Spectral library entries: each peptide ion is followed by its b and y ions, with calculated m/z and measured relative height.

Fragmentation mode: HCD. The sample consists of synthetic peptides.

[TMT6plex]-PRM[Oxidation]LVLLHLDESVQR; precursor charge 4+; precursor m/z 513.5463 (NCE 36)
175.119 : 417 "y1"
242.166 : 77 "b2++"
303.178 : 110 "y2"
315.683 : 22 "b3++"
372.225 : 33 "b4++"
402.246 : 132 "y3"
402.585 : 110 "b8+++"
421.760 : 252 "b5++"
440.279 : 11 "b9+++"
478.302 : 845 "b6++"
478.622 : 230 "b10+++"
489.278 : 428 "y4"
521.636 : 55 "b11+++"
534.844 : 999 "b7++"
548.791 : 22 "y9++"
550.646 : 33 "b12+++"
603.373 : 99 "b8++"
605.333 : 44 "y10++"
618.321 : 582 "y5"
654.867 : 22 "y11++"
717.429 : 22 "b10++"
733.348 : 999 "y6"
825.466 : 11 "b12++"
842.512 : 33 "b5"
846.432 : 373 "y7"
955.596 : 99 "b6"
983.490 : 44 "y8"
1068.680 : 88 "b7"

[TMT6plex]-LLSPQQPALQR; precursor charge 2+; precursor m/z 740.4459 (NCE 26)
175.119 : 340 "y1"
303.178 : 60 "y2"
343.254 : 969 "b1"
416.262 : 40 "y3"
456.338 : 899 "b2"
469.264 : 30 "y8++"
543.370 : 999 "b3"
584.352 : 320 "y5"
712.410 : 170 "y6"
768.482 : 160 "b5"
840.469 : 50 "y7"
896.540 : 599 "b6"
937.521 : 939 "y8"
1024.553 : 829 "y9"
1064.630 : 90 "b8"
1137.637 : 869 "y10"
1177.714 : 140 "b9"
1305.773 : 210 "b10"

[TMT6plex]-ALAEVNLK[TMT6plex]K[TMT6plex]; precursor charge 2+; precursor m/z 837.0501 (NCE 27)
301.207 : 539 "b1"
376.276 : 699 "y1"
414.291 : 599 "b2"
485.328 : 639 "b3"
614.371 : 999 "b4"
649.416 : 639 "b8++"
713.440 : 699 "b5"
733.534 : 559 "y2"
827.482 : 450 "b6"
940.567 : 330 "b7"
960.661 : 909 "y4"
1059.729 : 669 "y5"
1188.772 : 410 "y6"
1259.809 : 480 "y7"
1297.824 : 430 "b8"
1372.893 : 500 "y8"

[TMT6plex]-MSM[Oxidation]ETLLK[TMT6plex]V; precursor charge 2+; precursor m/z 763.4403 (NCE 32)
361.211 : 729 "b1"
448.243 : 340 "b2"
475.344 : 460 "y2"
588.428 : 420 "y3"
701.512 : 210 "y4"
704.901 : 999 "b8++"
724.321 : 180 "b4"
802.560 : 300 "y5"
825.368 : 120 "b5"
931.603 : 140 "y6"
938.452 : 190 "b6"
1051.536 : 210 "b7"
1165.670 : 190 "y8"

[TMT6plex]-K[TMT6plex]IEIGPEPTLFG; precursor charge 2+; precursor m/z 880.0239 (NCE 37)
223.108 : 130 "y2"
336.192 : 40 "y3"
534.292 : 70 "y5"
548.860 : 130 "b6++"
587.428 : 210 "b1"
613.381 : 999 "b7++"
661.908 : 340 "b8++"
700.512 : 100 "b2"
712.432 : 420 "b9++"
768.974 : 40 "b10++"
829.555 : 330 "b3"
942.639 : 180 "b4"
999.660 : 180 "b5"
1096.713 : 10 "b6"
1225.756 : 200 "b7"
1423.856 : 10 "b9"

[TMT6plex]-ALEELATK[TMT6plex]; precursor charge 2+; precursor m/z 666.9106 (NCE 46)
301.207 : 999 "b1"
376.276 : 350 "y1"
414.291 : 450 "b2"
477.323 : 300 "y2"
543.334 : 679 "b3"
548.361 : 240 "y3"
661.445 : 110 "y4"
672.377 : 799 "b4"
785.461 : 270 "b5"
790.487 : 50 "y5"
856.498 : 100 "b6"
919.530 : 40 "y6"
957.545 : 10 "b7"
1032.614 : 20 "y7"

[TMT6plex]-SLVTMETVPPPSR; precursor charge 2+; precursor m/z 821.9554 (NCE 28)
317.202 : 200 "b1"
430.286 : 200 "b2"
529.355 : 400 "b3"
553.309 : 999 "y5"
890.485 : 200 "b6"
991.533 : 200 "b7"
1090.602 : 400 "b8"
1114.556 : 200 "y10"

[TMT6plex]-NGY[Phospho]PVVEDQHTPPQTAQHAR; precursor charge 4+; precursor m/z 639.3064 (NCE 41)
175.119 : 150 "y1"
192.111 : 30 "y3++"
246.156 : 70 "y2"
344.213 : 110 "b1"
383.215 : 160 "y3"
401.235 : 490 "b2"
406.212 : 30 "y7++"
454.738 : 90 "y8++"
503.265 : 120 "y9++"
511.274 : 110 "y4"
582.311 : 130 "y5"
644.264 : 999 "b3"
683.358 : 230 "y6"
741.317 : 40 "b4"
775.348 : 30 "b11++"
811.417 : 70 "y7"
840.385 : 290 "b5"
908.470 : 140 "y8"
939.454 : 40 "b6"
1005.522 : 430 "y9"
1068.496 : 30 "b7"
1106.570 : 90 "y10"
1183.523 : 40 "b8"
1311.582 : 30 "b9"

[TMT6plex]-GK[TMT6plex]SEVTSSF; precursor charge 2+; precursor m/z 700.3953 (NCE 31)
166.086 : 80 "y1"
253.118 : 140 "y2"
287.192 : 20 "b1"
340.150 : 20 "y3"
430.766 : 629 "b4++"
441.198 : 30 "y4"
480.300 : 579 "b5++"
530.824 : 959 "b6++"
574.340 : 999 "b7++"
617.856 : 989 "b8++"
644.450 : 30 "b2"
731.482 : 10 "b3"
860.524 : 80 "b4"
959.593 : 90 "b5"
1060.640 : 70 "b6"
1113.599 : 20 "y8"
1147.672 : 30 "b7"
1234.704 : 10 "b8"

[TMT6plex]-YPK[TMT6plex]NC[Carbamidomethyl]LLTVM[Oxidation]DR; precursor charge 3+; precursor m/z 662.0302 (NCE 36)
175.119 : 999 "y1"
290.146 : 108 "y2"
393.234 : 783 "b1"
424.276 : 108 "b3++"
481.297 : 162 "b4++"
561.312 : 378 "b5++"
617.855 : 540 "b6++"
637.297 : 81 "y5"
674.397 : 621 "b7++"
724.920 : 621 "b8++"
750.381 : 81 "y6"
774.455 : 189 "b9++"
796.429 : 432 "y11++"
863.466 : 27 "y7"
905.486 : 108 "b11++"
1591.850 : 27 "y11"

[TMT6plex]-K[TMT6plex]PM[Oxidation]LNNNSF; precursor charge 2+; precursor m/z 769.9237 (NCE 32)
166.086 : 30 "y1"
253.118 : 50 "y2"
367.161 : 20 "y3"
472.804 : 50 "b4++"
481.204 : 20 "y4"
529.825 : 140 "b5++"
586.847 : 260 "b6++"
587.428 : 999 "b1"
595.247 : 20 "y5"
643.868 : 559 "b7++"
684.481 : 20 "b2"
687.384 : 410 "b8++"
708.331 : 10 "y6"
831.516 : 40 "b3"
944.600 : 50 "b4"
952.419 : 180 "y8"
1058.643 : 50 "b5"
1172.686 : 30 "b6"
1286.729 : 10 "b7"

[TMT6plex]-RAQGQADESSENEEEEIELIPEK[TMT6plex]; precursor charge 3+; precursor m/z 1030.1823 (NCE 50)
193.639 : 20 "b1++"
293.187 : 20 "b3++"
301.689 : 20 "y3++"
321.698 : 60 "b4++"
376.276 : 859 "y1"
385.727 : 170 "b5++"
386.271 : 210 "b1"
421.246 : 90 "b6++"
457.308 : 150 "b2"
478.759 : 999 "b7++"
505.318 : 300 "y2"
543.281 : 250 "b8++"
585.367 : 110 "b3"
586.797 : 110 "b9++"
600.358 : 70 "y8++"
602.371 : 799 "y3"
630.312 : 60 "b10++"
642.388 : 230 "b4"
694.834 : 80 "b11++"
715.455 : 60 "y4"
751.855 : 120 "b12++"
770.447 : 130 "b5"
816.377 : 30 "b13++"
841.484 : 80 "b6"
880.898 : 20 "b14++"
956.511 : 500 "b7"
1085.554 : 100 "b8"
1172.586 : 30 "b9"
1259.618 : 30 "b10"
1388.660 : 30 "b11"